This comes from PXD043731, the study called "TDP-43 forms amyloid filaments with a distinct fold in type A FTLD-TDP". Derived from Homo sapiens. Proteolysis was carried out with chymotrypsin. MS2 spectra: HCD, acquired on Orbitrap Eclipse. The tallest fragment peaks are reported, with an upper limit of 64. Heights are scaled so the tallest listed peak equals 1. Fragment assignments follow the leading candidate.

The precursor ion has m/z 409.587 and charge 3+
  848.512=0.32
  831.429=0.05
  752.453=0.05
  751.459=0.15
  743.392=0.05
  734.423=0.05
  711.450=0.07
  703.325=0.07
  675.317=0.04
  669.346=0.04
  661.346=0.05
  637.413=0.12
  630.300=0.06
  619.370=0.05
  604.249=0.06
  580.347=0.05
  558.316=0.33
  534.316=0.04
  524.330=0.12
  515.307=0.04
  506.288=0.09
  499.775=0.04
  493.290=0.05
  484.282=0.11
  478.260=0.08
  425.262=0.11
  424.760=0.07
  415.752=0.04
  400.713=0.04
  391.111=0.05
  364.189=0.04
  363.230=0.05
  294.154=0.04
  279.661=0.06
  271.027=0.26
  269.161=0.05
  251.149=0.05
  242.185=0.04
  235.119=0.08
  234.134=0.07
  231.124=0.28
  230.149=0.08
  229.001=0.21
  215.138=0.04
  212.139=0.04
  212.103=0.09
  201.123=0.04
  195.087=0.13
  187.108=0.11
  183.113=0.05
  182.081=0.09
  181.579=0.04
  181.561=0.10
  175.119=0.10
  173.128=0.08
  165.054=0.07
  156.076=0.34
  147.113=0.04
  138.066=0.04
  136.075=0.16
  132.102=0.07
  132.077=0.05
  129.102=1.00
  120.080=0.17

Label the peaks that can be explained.
y1 156.076; y2 269.161; y3 425.262; y4 524.330; y5 637.413; y6 751.459; y7 848.512; y7^2+ 424.760; y8^2+ 493.290; b2 242.185; y1-H2O 138.066; y2-H2O 251.149; y6-NH3 734.423

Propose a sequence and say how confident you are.
- LKHPNIVRLH (99%)

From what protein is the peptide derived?
Calcium/calmodulin-dependent protein kinase type II subunit delta (CAMK2D, Q13557), residues 68 to 77; it is shared, with other genes numbering 2.

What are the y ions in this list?
y1, y2, y3, y4, y5, y6, y7 and y8.

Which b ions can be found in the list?
b2.

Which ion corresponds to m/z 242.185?
What appears at m/z 242.185 is b2, namely the first 2 residues (LK), charge 1+.